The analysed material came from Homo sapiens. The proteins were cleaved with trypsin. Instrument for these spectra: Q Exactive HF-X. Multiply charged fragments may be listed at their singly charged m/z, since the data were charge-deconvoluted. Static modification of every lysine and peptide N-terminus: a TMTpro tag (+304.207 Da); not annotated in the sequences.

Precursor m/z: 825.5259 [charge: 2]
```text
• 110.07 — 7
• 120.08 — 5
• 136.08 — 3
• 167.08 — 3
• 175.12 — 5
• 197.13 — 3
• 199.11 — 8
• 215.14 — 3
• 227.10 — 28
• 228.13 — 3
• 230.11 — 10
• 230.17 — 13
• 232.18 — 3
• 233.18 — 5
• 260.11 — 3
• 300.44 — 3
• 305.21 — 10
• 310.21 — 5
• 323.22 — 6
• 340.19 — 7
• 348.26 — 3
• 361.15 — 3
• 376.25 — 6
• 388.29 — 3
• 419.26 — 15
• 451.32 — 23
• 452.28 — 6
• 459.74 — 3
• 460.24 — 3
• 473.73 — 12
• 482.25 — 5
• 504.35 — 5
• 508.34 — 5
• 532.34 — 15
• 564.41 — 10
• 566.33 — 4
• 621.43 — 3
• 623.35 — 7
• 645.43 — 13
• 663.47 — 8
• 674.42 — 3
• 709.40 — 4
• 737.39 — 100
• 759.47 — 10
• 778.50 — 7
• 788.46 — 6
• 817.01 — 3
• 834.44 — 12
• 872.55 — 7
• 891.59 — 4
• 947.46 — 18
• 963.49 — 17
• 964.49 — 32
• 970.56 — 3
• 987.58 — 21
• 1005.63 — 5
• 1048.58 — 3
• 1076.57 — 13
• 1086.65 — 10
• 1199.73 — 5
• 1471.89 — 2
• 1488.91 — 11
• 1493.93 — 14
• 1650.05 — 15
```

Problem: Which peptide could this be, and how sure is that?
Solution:
#1 NLLNLDVIK (confident)

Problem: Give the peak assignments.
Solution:
  305.21 intact tag
  419.26 b1
  451.32 y1
  504.35 a2
  532.34 b2
  564.41 y2
  645.43 b3
  663.47 y3
  759.47 b4
  778.50 y4
  817.01 prec-NH3^2
  872.55 b5
  891.59 y5
  970.56 b6-NH3
  987.58 b6
  1005.63 y6
  1086.65 b7
  1199.73 b8
  1650.05 prec